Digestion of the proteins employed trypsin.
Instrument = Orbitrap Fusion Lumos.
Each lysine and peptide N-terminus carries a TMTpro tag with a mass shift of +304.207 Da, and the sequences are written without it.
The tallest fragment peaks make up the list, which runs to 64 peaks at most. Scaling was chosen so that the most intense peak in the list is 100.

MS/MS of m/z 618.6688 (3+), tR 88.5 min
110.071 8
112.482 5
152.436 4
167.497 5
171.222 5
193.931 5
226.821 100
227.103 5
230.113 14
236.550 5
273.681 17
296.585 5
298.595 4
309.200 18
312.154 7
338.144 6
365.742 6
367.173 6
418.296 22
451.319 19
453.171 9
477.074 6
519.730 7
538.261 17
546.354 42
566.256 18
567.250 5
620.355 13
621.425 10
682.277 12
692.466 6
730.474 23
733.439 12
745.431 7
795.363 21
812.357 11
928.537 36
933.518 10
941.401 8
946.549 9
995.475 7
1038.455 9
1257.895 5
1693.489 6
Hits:
1) IQALESILDAEHPN (confidence 99%)
Molecular formula: C75[13C]7H133N19[15N]2O27
Calculated monoisotopic mass: 1852.9855 Da
Mass error: -0.5 ppm
Bond coverage: 10 of 13
Neutral mass: 1852.985 Da
Order taken from the database: A3-L4, A10-E11, P13-N14
Matched peaks: [(230.113, "y(2)"), (367.173, "y(3)"), (567.250, "y(5)"), (682.277, "y(6)"), (795.363, "y(7)"), (995.475, "y(9)"), (418.296, "b(1)"), (546.354, "b(2)"), (730.474, "b(4)"), (946.549, "b(6)"), (928.537, "b(6)-H2O"), (338.144, "internal AEH"), (453.171, "internal DAEH"), (110.071, "Imm-H")]